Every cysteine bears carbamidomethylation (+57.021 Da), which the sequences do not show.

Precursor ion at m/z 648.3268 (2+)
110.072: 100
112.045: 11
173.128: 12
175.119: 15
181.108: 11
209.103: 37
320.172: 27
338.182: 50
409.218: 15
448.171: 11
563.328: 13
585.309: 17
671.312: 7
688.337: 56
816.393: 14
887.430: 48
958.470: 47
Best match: SLHAAQPSTNNR
Chance of being right: 90%
Modified residues: none; Molecular formula: C52H86N20O19; Precursor mass error: +1.0 ppm; Protein match: DUF948 domain-containing protein (Synpcc7942_0006, Q31SD1); Residues: 116-127; Precursor neutral mass: 1294.639 Da
Fragment matches:
immonium H: 110.07
a2: 173.13
y1: 175.12
internal HA-CO: 181.11
internal HA: 209.10
b3-H2O: 320.17
b3: 338.18
b4: 409.22
y6-NH3: 671.31
y6: 688.34
y7: 816.39
y8: 887.43
y9: 958.47

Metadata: Source organism: Synechococcus elongatus PCC 7942 = FACHB-805. The study examines how thylakoid membranes and photosynthetic complexes are formed in the cyanobacterium Synechococcus elongatus PCC 7942. Thylakoid biogenesis was modulated by light: cultures were grown 14 days under growth light or high light, then the high-light culture was moved to low light for 5 days. Thylakoid membrane proteomes were compared across these stages by label-free quantification. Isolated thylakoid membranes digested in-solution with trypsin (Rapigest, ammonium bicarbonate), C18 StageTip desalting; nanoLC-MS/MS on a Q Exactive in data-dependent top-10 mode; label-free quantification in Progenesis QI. Sample details: strain: PCC 7942; material: isolated thylakoid membranes; genotype: wild type; medium: BG11; treatment: growth light (40 µmol photons m-2 s-1); time: 14 days. Digestion was done with trypsin. What were the spectra measured on? Q Exactive.